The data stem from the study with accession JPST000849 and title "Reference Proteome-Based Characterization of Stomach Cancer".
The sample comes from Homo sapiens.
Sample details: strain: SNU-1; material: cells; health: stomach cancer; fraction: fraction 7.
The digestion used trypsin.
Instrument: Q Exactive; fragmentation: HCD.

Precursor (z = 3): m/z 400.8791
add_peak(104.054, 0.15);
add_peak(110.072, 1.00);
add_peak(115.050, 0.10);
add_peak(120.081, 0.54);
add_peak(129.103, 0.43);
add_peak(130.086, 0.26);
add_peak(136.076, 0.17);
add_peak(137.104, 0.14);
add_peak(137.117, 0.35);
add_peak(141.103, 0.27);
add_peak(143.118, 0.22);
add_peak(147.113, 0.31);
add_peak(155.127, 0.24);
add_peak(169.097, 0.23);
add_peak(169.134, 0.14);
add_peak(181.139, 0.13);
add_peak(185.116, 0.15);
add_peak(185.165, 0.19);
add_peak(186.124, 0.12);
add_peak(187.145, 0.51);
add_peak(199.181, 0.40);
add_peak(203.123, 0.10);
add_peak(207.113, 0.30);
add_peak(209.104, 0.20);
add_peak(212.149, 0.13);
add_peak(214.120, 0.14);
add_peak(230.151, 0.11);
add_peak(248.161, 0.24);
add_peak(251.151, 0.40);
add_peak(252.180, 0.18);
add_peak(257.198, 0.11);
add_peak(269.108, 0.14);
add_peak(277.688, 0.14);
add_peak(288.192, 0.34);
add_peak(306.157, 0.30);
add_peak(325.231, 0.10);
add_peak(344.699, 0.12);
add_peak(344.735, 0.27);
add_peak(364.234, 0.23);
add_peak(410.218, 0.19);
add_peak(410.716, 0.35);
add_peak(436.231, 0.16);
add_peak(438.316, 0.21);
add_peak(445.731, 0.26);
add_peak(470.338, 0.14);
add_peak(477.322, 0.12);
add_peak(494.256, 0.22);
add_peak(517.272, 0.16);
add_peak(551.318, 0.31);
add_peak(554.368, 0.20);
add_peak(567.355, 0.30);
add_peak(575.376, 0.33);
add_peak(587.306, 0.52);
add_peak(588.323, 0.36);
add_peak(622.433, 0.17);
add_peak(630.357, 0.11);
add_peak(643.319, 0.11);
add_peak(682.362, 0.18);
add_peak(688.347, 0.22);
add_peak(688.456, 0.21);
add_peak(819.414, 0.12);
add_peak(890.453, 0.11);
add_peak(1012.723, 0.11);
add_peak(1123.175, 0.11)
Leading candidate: GGVPAHMFGVTK - firm
Elemental formula: C54H85N15O14S
Theoretical neutral mass: 1199.6121 Da
Precursor mass error: +2.8 ppm
Explained intensity: 34%
Backbone bonds with an ion: 8 of 11
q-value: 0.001
Species: Homo sapiens
Annotation: imm. H (110.072) | imm. F (120.081) | y1-H2O (129.103) | y1 (147.113) | y5 (551.318) | int. PAH (306.157) | y1-NH3 (130.086) | y8^2+ (445.731) | y2 (248.161) | y9^2+ (494.256) | y7^2+ (410.218) | y6 (682.362) | imm. M (104.054) | b3 (214.120) | y7 (819.414) | a3 (186.124) | y8 (890.453) | y2-H2O (230.151) | b2 (115.050)